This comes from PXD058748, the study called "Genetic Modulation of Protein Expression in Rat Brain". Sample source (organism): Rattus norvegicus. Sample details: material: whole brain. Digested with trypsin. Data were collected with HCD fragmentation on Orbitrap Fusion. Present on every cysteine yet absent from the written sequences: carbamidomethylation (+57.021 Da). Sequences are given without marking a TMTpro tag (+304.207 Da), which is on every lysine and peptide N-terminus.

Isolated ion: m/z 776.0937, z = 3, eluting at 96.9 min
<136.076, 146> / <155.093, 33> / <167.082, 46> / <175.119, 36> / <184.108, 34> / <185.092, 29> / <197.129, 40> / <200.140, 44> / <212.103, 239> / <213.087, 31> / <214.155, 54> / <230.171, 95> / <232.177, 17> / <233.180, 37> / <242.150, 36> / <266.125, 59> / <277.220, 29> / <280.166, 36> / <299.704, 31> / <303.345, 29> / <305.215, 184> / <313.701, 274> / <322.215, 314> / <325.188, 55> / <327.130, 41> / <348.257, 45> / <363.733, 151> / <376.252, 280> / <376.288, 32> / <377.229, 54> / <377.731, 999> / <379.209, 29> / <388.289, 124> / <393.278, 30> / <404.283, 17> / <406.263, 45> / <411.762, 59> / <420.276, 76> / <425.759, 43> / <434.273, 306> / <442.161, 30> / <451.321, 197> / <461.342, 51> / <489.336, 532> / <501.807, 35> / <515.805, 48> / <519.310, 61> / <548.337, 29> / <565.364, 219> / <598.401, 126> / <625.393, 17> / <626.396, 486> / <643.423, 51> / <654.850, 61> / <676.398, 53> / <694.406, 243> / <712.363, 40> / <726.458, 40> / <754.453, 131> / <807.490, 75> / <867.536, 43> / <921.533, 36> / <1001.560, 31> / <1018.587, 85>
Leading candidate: ALHQLYYDPNIENK
Confidence in the match: 99%
Modifications: only the fixed ones | Molecular formula: C94[13C]14H166N22[15N]4O30 | Mass error: -0.9 ppm | Explained intensity: 77% | Bonds covered: 12 of 13 | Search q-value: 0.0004 | From protein: Importin-13 (Ipo13, Q9JM04) | Position in protein: 29-42 | Protein's organism: Rattus norvegicus | Observed mass: 2325.259 Da | Order not shown by the fragments: Y7-D8
Assignments:
377.731	b4^2
489.336	b2
626.396	b3
434.273	b5^2
376.252	b1
313.701	b3^2
694.406	y3
212.103	internal-PN
565.364	y2
451.321	y1
305.215	tag ion
136.076	Y immonium
754.453	b4
598.401	a3
1018.587	y6
807.490	y4
654.850	b8^2
266.125	internal-HQ
325.188	internal-PNI
214.155	internal-QL-CO
676.398	y3-H2O
461.342	a2
515.805	b6^2
348.257	a1
867.536	b5
425.759	b5-NH3^2
327.130	internal-DPN
726.458	a4
921.533	y5
242.150	internal-QL
184.108	internal-PN-CO
1001.560	y6-NH3
213.087	internal-DP
442.161	internal-YYD
548.337	y2-NH3
185.092	internal-DP-CO
379.209	internal-LHQ